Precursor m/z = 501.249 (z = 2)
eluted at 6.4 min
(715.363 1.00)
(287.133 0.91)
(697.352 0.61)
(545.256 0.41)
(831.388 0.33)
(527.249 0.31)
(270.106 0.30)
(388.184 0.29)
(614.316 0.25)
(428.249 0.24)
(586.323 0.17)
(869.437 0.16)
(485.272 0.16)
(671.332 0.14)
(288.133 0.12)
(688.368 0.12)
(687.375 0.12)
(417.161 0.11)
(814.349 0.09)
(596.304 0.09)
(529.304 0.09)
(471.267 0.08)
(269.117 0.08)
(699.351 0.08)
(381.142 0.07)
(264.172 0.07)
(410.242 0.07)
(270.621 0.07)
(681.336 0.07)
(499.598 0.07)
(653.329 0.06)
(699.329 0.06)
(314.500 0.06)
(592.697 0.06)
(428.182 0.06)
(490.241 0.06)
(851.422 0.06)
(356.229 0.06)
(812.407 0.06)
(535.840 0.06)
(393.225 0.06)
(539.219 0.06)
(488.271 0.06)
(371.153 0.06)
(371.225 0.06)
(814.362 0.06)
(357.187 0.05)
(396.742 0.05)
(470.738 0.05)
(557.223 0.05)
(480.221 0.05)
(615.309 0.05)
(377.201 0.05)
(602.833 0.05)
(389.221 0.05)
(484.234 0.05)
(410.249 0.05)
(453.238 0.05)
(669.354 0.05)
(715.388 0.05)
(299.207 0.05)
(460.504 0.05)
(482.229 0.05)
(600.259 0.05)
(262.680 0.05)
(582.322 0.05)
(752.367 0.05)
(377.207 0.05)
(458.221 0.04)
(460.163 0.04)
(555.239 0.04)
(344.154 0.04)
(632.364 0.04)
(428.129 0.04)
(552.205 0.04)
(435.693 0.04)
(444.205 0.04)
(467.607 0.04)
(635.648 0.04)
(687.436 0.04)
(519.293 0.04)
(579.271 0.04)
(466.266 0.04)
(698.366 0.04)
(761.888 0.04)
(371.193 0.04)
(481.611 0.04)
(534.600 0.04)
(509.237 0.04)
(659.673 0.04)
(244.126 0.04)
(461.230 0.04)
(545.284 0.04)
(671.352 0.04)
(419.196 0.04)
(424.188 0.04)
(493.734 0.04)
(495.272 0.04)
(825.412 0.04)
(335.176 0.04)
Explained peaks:
mz,ion
270.11,y3-NH3
287.13,y3
299.21,b3
371.15,y4-NH3
388.18,y4
410.24,b4-H2O
417.16,int. EGET
428.25,b4
485.27,b5
557.22,y6-NH3
586.32,a6
596.30,b6-H2O
614.32,b6
697.35,b7-H2O
715.36,b7
812.41,b8
814.36,y8-NH3
831.39,y8
851.42,b9-H2O
869.44,b9
Suggested sequence: GLKEGETPGN
Posterior probability: 99%
PTMs: none
Elemental formula: C41H68N12O17
Backbone bonds with an ion: 8 of 9
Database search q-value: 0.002
Protein match: Testican-2 (Spock2, Q9ER58)
Location: 28-37
Order not fixed by the main ion series: G1-L2

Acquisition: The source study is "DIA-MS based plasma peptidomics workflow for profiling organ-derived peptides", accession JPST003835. Taxonomy: Mus musculus. Recorded for this sample: material: cerebellum; extract: endogenous peptide extract. Undigested sample; no protease applied. Measured on timsTOF HT.